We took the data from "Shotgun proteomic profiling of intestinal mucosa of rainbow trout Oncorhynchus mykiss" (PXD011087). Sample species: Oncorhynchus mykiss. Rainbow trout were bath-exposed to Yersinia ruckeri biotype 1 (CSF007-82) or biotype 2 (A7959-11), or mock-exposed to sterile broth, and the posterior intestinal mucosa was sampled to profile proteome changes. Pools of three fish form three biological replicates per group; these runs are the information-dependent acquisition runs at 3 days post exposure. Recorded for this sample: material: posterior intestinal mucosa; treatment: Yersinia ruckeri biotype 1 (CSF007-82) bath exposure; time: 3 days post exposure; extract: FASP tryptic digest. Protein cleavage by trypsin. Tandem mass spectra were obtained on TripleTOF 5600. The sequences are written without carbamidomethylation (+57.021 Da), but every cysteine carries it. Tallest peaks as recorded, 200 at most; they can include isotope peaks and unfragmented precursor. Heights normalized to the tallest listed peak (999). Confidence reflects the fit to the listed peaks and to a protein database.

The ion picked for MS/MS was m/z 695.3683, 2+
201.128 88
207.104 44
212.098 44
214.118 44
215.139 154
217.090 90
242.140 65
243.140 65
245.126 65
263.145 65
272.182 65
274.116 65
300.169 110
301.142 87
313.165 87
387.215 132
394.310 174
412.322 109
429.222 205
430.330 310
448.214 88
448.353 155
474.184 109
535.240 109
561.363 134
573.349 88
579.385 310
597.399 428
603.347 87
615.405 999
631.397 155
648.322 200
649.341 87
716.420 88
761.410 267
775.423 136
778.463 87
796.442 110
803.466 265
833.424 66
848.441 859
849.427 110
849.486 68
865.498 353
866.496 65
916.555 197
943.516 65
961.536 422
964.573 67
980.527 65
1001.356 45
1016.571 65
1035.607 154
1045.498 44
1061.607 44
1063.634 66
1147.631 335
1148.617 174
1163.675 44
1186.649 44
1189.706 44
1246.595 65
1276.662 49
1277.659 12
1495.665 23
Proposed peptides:
  LEWLSLLSSADR [0.99]
Formula: C62H100N16O20
Mass error: -5.7 ppm
Explained intensity: 27%
Bond coverage: 8 of 11
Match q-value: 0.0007
Neutral mass: 1388.722 Da
Residues the ladder does not order: S9-R12
Ion assignments: 215.139 = a2, 448.214 = y4, 535.240 = y5, 648.322 = y6, 761.410 = y7, 848.441 = y8, 943.516 = y9-H2O, 961.536 = y9, 1147.631 = y10, 1276.662 = y11, 1277.659 = y11 isotope